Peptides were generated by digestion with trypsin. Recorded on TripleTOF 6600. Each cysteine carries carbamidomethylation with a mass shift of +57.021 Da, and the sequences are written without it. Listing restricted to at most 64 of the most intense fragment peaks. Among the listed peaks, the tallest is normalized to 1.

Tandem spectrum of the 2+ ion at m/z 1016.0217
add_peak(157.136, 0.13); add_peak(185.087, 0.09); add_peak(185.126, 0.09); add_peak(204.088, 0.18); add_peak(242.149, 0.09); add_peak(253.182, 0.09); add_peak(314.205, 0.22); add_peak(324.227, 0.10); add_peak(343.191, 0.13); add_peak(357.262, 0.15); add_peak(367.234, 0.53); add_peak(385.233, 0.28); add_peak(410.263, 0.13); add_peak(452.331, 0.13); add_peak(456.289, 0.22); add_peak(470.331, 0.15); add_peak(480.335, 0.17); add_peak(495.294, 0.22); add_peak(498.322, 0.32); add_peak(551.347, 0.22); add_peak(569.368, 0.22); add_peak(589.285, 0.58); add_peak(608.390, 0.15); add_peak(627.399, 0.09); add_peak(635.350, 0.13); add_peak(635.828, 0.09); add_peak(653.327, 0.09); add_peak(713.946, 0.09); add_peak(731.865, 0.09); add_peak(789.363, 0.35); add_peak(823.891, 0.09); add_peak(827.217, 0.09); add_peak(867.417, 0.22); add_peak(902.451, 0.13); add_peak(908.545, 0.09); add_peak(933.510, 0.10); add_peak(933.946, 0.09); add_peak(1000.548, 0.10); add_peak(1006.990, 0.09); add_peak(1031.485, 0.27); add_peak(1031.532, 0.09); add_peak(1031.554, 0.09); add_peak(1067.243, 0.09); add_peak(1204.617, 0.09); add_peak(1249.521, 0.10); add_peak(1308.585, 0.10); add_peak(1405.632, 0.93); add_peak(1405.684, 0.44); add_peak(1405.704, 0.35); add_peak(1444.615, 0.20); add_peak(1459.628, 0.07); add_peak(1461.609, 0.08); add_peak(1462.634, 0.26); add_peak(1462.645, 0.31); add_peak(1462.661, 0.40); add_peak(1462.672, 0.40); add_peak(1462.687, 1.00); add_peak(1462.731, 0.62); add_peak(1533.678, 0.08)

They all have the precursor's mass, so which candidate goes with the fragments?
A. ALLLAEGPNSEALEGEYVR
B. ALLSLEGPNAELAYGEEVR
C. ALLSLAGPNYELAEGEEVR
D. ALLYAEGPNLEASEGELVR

ALLSLAGPNYELAEGEEVR, labeled C. Matched b and y ions by option: 2 for A, 5 for B, 12 for C and 2 for D.

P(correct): 0.99
Fragment annotation: 1462.687 [y13]; 1405.632 [y12]; 589.285 [y5]; 367.234 [b4-H2O]; 789.363 [y7]; 498.322 [b5]; 385.233 [b4]; 1031.485 [y9]; 569.368 [b6]; 867.417 [y16++]; 314.205 [internal-LLS]; 551.347 [b6-H2O]; 470.331 [a5]; 157.136 [a2]; 902.451 [y8]; 1000.548 [b10]; 1308.585 [y11]; 823.891 [y15++]; 185.126 [b2]; 1006.990 [parent-H2O++]; 1533.678 [y14]